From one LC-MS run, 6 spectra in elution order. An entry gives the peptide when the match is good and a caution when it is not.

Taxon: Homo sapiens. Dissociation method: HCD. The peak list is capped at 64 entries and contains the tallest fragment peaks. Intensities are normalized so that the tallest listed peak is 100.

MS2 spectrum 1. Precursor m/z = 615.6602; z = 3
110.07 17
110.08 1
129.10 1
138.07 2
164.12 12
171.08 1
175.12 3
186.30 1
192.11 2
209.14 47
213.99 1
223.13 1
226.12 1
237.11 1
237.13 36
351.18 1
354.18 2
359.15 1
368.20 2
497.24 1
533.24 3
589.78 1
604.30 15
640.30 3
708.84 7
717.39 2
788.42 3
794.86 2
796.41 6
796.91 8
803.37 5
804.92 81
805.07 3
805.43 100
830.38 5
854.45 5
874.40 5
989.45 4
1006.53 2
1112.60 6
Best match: HVPNREPVQALPSSASR
Chance of being right: 90%
Backbone bonds with an ion: 7 of 16 | Organism: Homo sapiens
Peak labels:
imm(H) 110.07
y1 175.12
a2 209.14
b2 237.13
internal-PNR 368.20
internal-PNRE 497.24
y6 604.30
y7 717.39
y8 788.42
y15-NH3++ 796.41
y15-NH3++ isotope 796.91
y15++ 804.92
y15++ isotope 805.43
y16++ 854.45
y11 1112.60

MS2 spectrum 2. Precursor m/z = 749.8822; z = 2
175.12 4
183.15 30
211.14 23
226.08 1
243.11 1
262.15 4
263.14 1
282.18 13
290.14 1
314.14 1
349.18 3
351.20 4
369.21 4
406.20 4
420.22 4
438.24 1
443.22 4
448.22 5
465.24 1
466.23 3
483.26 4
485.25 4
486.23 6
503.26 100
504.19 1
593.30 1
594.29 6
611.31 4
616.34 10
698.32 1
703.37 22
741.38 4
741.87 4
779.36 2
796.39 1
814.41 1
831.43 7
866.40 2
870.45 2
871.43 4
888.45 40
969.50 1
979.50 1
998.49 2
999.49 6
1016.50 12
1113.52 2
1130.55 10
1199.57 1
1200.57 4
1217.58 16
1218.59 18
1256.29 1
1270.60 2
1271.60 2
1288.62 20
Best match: PLASNQGQSLPGSSR
Chance of being right: 99%
Backbone bonds with an ion: 13 of 14 | Organism: Homo sapiens
Peak labels:
y1 175.12
a2 183.15
b2 211.14
internal-NQ 243.11
y2 262.15
b3 282.18
internal-QGQ 314.14
y3 349.18
b4-H2O 351.20
b4 369.21
y4 406.20
b5-H2O 465.24
b5-NH3 466.23
b5 483.26
y5-H2O 485.25
y5-NH3 486.23
y5 503.26
b6-H2O 593.30
b6-NH3 594.29
b6 611.31
y6 616.34
y7 703.37
b8-NH3 779.36
b8 796.39
y8-NH3 814.41
y8 831.43
b9-NH3 866.40
y9-H2O 870.45
y9-NH3 871.43
y9 888.45
y10-H2O 998.49
y10 1016.50
y11-NH3 1113.52
y11 1130.55
y12-H2O 1199.57
y12 1217.58
y12 isotope 1218.59
y13-H2O 1270.60
y13-NH3 1271.60
y13 1288.62

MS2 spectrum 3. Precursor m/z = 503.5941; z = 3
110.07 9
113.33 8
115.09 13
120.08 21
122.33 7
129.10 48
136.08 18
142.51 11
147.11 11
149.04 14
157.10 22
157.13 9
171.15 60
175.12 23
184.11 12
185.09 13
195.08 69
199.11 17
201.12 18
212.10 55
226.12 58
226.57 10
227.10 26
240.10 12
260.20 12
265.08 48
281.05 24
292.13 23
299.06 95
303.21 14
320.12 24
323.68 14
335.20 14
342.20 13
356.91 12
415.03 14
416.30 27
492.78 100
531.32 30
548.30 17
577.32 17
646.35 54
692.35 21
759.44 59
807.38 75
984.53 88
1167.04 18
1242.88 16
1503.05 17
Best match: NPSPEPQLDDIKR
Chance of being right: 99%
Backbone bonds with an ion: 8 of 12 | Organism: Homo sapiens
Peak labels:
y1 175.12
a2 184.11
b2-NH3 195.08
b2 212.10
y2 303.21
y5++ 323.68
y3 416.30
y8++ 492.78
y4 531.32
y9-H2O++ 548.30
y5 646.35
y6 759.44

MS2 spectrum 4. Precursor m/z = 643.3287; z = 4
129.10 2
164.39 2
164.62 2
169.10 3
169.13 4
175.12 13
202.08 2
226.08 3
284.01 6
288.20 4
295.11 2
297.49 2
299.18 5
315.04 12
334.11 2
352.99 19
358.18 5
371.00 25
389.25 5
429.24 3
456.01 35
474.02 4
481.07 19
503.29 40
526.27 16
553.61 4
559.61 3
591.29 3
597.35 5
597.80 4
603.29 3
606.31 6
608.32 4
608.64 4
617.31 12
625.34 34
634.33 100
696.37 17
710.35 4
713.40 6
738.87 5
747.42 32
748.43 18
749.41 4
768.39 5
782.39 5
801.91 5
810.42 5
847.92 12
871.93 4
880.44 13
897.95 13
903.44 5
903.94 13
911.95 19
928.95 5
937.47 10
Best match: NSRPAVANGTSRPQGSNQLMNTLR with an M+1 precursor
Chance of being right: 90%
Backbone bonds with an ion: 14 of 23 | Organism: Homo sapiens
Peak labels:
internal-PA 169.10
y1 175.12
b2 202.08
y2 288.20
b3 358.18
y3 389.25
y4 503.29
b5 526.27
a6 597.35
b12-NH3++ 597.80
b12++ 606.31
b6-NH3 608.32
y5-NH3 617.31
b6 625.34
y5 634.33
b7 696.37
b14-NH3++ 710.35
b15-NH3++ 738.87
y6 747.42
b8 810.42
b17++ 847.92
y16-NH3++ 871.93
y16++ 880.44
b18-NH3++ 903.44
b18-NH3++ isotope 903.94
b18++ 911.95
y17-NH3++ 928.95
y17++ 937.47

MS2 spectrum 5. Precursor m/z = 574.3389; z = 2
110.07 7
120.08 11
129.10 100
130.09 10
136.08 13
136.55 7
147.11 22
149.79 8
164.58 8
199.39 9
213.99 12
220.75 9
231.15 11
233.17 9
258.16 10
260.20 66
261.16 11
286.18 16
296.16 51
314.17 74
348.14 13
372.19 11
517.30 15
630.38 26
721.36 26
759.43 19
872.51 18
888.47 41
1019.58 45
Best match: KFLELQQ[Deamidated]LK
Chance of being right: 70%
Other possibilities: KFLELQ[Deamidated]QLK (30%)
The peaks do not settle the modification site.
Organism: Homo sapiens
Peak labels (first sequence):
imm(F) 120.08
y1-H2O 129.10
y1-NH3 130.09
y1 147.11
b2-H2O 258.16
y2 260.20
y4 517.30
y5 630.38
y7 872.51
y8 1019.58

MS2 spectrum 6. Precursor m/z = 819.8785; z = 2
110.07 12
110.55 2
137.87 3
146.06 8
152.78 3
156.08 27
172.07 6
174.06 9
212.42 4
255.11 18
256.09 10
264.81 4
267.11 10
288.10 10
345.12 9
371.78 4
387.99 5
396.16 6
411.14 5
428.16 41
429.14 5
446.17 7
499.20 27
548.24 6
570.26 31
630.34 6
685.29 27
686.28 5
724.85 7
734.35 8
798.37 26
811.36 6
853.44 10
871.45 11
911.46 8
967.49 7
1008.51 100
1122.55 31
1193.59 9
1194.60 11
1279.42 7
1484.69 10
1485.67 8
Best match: [Acetyl]-MNGTANPLLDREEH
Chance of being right: 99%
Backbone bonds with an ion: 11 of 13 | Organism: Homo sapiens
Peak labels:
imm(H) 110.07
a1 146.06
y1 156.08
internal-NG 172.07
b1 174.06
y2-H2O 267.11
b2 288.10
b3 345.12
y3-H2O 396.16
b4-H2O 428.16
b4-NH3 429.14
b4 446.17
b5-H2O 499.20
y4 570.26
y5 685.29
y13-NH3++ 724.85
y6 798.37
precursor-NH3++ 811.36
y7 911.46
y8 1008.51
y9 1122.55
y10 1193.59
y10 isotope 1194.60